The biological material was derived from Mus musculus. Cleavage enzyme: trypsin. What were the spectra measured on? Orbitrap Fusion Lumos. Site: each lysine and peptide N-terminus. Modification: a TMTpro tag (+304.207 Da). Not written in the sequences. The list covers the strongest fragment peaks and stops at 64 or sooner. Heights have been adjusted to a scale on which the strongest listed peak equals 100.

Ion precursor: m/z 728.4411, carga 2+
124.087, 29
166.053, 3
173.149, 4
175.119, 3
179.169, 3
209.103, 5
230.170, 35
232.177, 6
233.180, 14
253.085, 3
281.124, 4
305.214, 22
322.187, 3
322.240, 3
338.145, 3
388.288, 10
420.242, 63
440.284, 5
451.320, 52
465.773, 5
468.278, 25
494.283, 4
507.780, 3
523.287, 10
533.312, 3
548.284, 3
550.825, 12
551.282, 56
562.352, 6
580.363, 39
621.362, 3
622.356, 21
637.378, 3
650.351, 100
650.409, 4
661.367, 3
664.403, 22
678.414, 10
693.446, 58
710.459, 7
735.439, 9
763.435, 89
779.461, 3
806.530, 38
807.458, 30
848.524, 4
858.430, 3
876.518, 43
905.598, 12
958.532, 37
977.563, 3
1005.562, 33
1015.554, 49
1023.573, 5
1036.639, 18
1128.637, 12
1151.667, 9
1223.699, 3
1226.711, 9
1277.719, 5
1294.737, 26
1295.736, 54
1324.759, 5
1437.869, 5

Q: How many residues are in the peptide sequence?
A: Its length is 7 residues.

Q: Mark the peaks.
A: 451.320 y(1) +K | 580.363 y(2) +E | 693.446 y(3) +L | 806.530 y(4) +I | 905.598 y(5) +V | 1036.639 y(6) +M | 420.242 b(1) +D | 551.282 b(2) +M | 650.351 b(3) +V | 763.435 b(4) +I | 876.518 b(5) +L | 1005.562 b(6) +E | 562.352 y(2)-H2O | 523.287 a(2) | 622.356 a(3) | 735.439 a(4) | 848.524 a(5) | 977.563 a(6) | 305.214 tag ion

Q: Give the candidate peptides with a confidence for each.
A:
#1 DMVILEK 0.99